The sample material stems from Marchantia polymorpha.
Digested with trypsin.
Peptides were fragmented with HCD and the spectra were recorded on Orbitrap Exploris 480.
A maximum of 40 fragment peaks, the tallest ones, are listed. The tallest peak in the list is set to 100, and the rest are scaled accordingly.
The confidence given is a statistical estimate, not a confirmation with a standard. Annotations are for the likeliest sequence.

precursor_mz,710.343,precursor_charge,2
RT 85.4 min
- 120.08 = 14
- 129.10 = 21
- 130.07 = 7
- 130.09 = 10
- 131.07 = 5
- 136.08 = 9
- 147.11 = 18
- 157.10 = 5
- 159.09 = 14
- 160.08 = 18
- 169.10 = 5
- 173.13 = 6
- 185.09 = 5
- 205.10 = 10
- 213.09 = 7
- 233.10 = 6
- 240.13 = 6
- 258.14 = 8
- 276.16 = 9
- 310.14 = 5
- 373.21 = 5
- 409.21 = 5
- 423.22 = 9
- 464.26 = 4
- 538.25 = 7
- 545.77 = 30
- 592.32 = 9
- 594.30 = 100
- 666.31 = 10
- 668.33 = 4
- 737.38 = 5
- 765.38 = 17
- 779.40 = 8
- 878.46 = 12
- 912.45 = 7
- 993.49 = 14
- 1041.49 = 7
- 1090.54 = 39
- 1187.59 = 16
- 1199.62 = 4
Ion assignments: y1 147.11; y2 276.16; y3 423.22; y6 779.40; y7 878.46; y8 993.49; y9 1090.54; y9^2 545.77; y10 1187.59; y10^2 594.30; b2 233.10; y1-H2O 129.10; y1-NH3 130.09; y2-H2O 258.14; a2 205.10; internal PD-CO 185.09; internal PD 213.09; internal PPD 310.14; internal PPDV 409.21; internal PPDVE 538.25; internal PPDVEQ 666.31; Imm-F 120.08
ID: MTPPDVEQVFEK - firm
Modified residues: none
Intensity explained: 73%
Bond coverage: 8 of 11
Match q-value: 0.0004
Residues the ladder does not order: M1-T2, E7-V9